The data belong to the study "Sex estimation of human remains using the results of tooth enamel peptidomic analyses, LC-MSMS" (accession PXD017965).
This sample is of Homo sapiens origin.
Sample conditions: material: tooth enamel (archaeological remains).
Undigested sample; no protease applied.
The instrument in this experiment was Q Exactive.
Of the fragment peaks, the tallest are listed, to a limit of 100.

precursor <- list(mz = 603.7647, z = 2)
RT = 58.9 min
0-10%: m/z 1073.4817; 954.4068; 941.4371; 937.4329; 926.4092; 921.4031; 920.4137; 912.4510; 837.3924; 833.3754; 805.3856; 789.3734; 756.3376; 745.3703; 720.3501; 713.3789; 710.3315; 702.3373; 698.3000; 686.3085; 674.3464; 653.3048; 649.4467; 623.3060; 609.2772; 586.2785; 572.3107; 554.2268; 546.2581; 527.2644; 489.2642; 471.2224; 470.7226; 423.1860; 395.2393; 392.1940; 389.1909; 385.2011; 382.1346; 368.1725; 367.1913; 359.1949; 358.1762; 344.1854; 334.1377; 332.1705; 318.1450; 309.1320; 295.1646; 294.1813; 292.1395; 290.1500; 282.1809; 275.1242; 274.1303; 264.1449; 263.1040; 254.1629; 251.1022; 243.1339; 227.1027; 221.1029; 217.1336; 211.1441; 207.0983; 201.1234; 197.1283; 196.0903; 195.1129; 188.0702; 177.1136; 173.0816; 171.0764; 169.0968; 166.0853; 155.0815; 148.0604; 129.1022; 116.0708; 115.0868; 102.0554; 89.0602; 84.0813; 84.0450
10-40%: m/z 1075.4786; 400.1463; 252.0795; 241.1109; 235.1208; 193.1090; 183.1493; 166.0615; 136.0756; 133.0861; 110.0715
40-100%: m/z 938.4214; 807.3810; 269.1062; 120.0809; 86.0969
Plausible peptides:
#1 MHMPRM(+15.99)PGFS | probable
#2 MHMPRMP(+15.99)GFS | outside chance
The site of the modification is ambiguous.
Modifications: oxidation on M6; Molecular formula: C51H79N15O13S3; Precursor mass error: +0.4 ppm; Share of listed intensity explained: 51%; Cleavages seen: 6 of 9; Neutral mass: 1205.515 Da; Residues the ladder does not order: M6-G8, F9-S10
Ion assignments (top candidate):
H immonium: 110.0715
F immonium: 120.0809
internal PG: 155.0815
a2: 241.1109
internal PR: 254.1629
b2: 269.1062
b5-H2O++: 318.1450
b3-H2O: 382.1346
internal MPR: 385.2011
b3: 400.1463
y5: 554.2268
b5: 653.3048
internal PRM(+15.99)PGF: 702.3373
y6: 710.3315
y7-H2O: 789.3734
y7: 807.3810
y8-H2O: 920.4137
a8: 926.4092
y8: 938.4214
b8: 954.4068
y9: 1075.4786